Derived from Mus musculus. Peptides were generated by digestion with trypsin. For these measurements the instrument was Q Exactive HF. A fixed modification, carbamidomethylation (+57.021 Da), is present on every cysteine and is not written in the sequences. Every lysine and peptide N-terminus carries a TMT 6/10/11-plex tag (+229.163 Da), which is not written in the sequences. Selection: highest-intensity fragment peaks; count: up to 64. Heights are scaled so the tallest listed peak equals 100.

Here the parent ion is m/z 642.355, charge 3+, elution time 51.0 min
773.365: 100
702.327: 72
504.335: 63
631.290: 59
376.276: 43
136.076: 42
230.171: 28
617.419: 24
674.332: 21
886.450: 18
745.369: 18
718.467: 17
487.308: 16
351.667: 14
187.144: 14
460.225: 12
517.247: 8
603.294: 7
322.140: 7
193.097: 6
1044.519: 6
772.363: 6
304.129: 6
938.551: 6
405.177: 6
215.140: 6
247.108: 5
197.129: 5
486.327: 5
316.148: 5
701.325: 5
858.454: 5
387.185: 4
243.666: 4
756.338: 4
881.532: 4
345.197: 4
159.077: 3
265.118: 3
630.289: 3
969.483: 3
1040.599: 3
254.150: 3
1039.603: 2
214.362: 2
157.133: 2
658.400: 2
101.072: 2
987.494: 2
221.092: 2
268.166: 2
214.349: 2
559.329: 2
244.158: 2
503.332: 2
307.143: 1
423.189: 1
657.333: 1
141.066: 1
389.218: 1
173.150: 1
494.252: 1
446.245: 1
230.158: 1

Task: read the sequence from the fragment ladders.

In neutral form, the 3+ precursor at m/z 642.355 has a mass of 1924.043 Da.

The y ions, taken from the C-terminus, build up from water plus a proton (19.018):
y1 376.276: +357.258 = K(+229.16)
y2 504.335: +128.059 = Q
y3 617.419: +113.084 = L/I
y4 718.467: +101.048 = T
y5 881.532: +163.065 = Y
y6 938.551: +57.019 = G
y7 1039.603: +101.052 = T
Difference between MH+ and the last y ion: 885.45 = residues not identified by this step

b series, read from the N-terminus, beginning at a proton (1.007):
b1 345.197: +344.190 = D with the terminal +229.16
b2 460.225: +115.028 = D
b3 517.247: +57.022 = G
b4 631.290: +114.043 = N
b5 702.327: +71.037 = A
b6 773.365: +71.038 = A
b7 886.450: +113.085 = L/I
b8 987.494: +101.044 = T
b9 1044.519: +57.025 = G

The match is the peptide DDGNAAITGYTIQK. Its calculated mass is 1924.031 Da. The steps do not tell L from I, so the letters chosen there are not shown by the ladders.

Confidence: 99%
Marked peaks: imm. Q (101.072); imm. Y (136.076); int. TG-H2O (141.066); int. TG (159.077); int. IT-CO (187.144); int. GY-CO (193.097); int. IT-H2O (197.129); int. IT (215.140); int. GY (221.092); cleaved tag (230.171); y(2)-NH3++ (244.158); int. YT-H2O (247.108); int. YT (265.118); int. TGY-H2O (304.129); int. TGY (322.140); b(1)+ (345.197); y(1)+ (376.276); int. TGYT (423.189); b(2)+ (460.225); y(2)-H2O+ (486.327); y(2)-NH3+ (487.308); y(2)+ (504.335); b(3)+ (517.247); a(4)+ (603.294); y(3)+ (617.419); b(4)+ (631.290); a(5)+ (674.332); b(5)+ (702.327); y(4)+ (718.467); a(6)+ (745.369); b(6)-NH3+ (756.338); b(6)+ (773.365); a(7)+ (858.454); y(5)+ (881.532); b(7)+ (886.450); y(6)+ (938.551); b(8)-H2O+ (969.483); b(8)+ (987.494); y(7)+ (1039.603); y(7)+ M+1 (1040.599); b(9)+ (1044.519)